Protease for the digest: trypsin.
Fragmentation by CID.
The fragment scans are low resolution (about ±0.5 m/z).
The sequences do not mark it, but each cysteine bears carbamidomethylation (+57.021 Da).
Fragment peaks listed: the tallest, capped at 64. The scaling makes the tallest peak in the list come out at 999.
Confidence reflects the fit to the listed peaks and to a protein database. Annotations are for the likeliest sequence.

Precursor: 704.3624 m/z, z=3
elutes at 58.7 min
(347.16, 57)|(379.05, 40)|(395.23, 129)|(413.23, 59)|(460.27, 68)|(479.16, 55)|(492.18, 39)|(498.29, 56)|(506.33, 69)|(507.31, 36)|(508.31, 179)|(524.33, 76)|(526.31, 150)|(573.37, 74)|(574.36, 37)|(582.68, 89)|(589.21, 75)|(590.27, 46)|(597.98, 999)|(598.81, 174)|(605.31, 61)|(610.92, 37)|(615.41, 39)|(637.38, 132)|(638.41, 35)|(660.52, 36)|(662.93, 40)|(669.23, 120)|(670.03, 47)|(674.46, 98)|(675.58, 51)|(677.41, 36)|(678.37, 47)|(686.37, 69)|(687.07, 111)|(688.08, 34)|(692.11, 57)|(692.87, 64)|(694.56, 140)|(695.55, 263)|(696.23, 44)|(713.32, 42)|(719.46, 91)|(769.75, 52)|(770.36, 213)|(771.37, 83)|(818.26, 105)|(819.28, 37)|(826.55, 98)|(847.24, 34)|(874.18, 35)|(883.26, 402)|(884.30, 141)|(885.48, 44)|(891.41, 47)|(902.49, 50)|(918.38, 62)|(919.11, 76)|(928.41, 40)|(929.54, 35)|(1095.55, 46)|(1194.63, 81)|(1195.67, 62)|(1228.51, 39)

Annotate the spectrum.
y4 (460.27), y5 (573.37), y5 isotope (574.36), b12^2+ (605.31), y11^2+ (610.92), y12^2+ (660.52), b13^2+ (662.93), y6 (674.46), y6 isotope (675.58), b14^2+ (719.46), b16^2+ (826.55), b17^2+ (883.26), b9 (891.41), y8 (902.49)

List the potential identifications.
AHAVCGPVVSCADITLLATR
Estimated confidence: 98%

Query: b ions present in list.
b9, b12, b13, b14, b16 and b17.

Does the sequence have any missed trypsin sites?
No, none.